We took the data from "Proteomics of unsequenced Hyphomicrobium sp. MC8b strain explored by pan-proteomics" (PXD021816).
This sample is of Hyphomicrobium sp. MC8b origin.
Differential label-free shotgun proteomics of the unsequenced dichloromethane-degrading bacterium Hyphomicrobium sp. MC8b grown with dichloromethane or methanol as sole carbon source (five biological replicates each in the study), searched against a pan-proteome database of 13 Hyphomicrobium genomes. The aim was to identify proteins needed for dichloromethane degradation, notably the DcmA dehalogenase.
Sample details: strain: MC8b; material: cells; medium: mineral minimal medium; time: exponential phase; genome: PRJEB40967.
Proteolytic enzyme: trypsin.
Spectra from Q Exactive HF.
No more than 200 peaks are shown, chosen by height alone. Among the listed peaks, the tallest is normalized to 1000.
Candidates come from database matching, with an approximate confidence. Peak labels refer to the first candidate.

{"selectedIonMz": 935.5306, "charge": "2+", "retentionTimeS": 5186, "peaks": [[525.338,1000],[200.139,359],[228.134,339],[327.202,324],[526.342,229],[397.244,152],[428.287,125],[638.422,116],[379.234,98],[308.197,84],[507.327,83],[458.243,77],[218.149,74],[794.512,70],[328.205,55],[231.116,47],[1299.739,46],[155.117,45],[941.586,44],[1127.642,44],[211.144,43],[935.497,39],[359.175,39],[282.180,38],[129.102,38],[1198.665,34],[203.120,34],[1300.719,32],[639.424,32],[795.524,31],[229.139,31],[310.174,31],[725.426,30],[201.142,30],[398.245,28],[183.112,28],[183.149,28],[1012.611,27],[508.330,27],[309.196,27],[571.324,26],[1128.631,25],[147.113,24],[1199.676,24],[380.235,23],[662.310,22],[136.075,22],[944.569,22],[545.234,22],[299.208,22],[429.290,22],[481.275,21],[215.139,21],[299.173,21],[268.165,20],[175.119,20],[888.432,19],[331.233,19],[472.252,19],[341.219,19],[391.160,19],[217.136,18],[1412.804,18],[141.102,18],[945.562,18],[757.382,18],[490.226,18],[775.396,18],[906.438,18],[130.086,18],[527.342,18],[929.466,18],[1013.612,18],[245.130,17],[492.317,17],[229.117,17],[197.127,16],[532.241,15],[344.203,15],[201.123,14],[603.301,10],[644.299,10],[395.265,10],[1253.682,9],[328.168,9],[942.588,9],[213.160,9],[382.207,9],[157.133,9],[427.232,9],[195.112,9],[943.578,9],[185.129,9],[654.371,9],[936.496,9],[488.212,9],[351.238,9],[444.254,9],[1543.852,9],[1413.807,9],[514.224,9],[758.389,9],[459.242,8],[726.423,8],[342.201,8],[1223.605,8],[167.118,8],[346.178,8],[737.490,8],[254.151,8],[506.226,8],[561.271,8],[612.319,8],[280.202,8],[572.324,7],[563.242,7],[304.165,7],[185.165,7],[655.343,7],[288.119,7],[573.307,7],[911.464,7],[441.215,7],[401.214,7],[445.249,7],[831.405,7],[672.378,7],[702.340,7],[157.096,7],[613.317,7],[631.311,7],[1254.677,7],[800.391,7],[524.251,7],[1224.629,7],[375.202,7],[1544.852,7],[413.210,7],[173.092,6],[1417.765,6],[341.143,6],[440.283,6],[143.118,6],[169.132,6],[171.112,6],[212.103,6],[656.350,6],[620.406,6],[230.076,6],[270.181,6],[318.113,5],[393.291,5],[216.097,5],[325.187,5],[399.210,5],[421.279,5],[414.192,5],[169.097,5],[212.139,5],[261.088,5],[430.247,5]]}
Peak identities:
- y1 +K, 147.113
- y2 +A, 218.149
- y3 +I, 331.233
- y4 +P, 428.287
- y5 +P, 525.338
- y6 +L, 638.422
- y7 +V, 737.490
- y8 +G, 794.512
- y9 +F, 941.586
- y10 +A, 1012.611
- y11 +D, 1127.642
- y12 +A, 1198.665
- y13 +T, 1299.739
- y14 +L, 1412.804
- y15 +M, 1543.852
- b2 +NI, 228.134
- b3 +V, 327.202
- b4 +M, 458.243
- b5 +L, 571.324
- b6 +T, 672.378
- b9 +ADA, 929.466
- y1-H2O, 129.102
- y1-NH3, 130.086
- y2-NH3, 201.123
- b3-H2O, 309.196
- b3-NH3, 310.174
- b4-NH3, 441.215
- b6-H2O, 654.371
- b6-NH3, 655.343
- b9-H2O, 911.464
- a2, 200.139
- a3, 299.208
- a4, 430.247
- GV internal, 157.096
- IA-CO internal, 157.133
- PP-CO internal, 167.118
- TA internal, 173.092
- LP-CO internal, 183.149
- IA internal, 185.129
- IV-CO internal, 185.165
- PP internal, 195.112
- LT-H2O internal, 197.127
- VM-CO internal, 203.120
- LP internal, 211.144
- IV internal, 213.160
- LT internal, 215.139
- ML-CO internal, 217.136
- VM internal, 231.116
- ML internal, 245.130
- GVL internal, 270.181
- PIA internal, 282.180
- TAD internal, 288.119
- FGV internal, 304.165
- LPP internal, 308.197
- MLT-H2O internal, 328.168
- MLT internal, 346.178
- AFGV internal, 375.202
- PPIA internal, 379.234
- DAFG internal, 391.160
- LPPI internal, 421.279
- VMLT internal, 445.249
- a2+i, 201.142
- b2+i, 229.139
- b3+i, 328.205
- PPIA internal+i, 380.235
- y4+i, 429.290
- y5+i, 526.342
- y5+2i, 527.342
- b5+i, 572.324
- y6+i, 639.424
- b6-NH3+i, 656.350
- y9+i, 942.588
- y10+i, 1013.612
- y12+i, 1199.676
- y14+i, 1413.807
- y15+i, 1544.852
Sequence: NIVMLTADAFGVLPPIAK
Probability: 99%
Modified residues: none
Calculated monoisotopic mass: 1869.0434 Da
Mass error: +1.7 ppm
Intensity explained: 75%
Cleavages seen: 16 of 17
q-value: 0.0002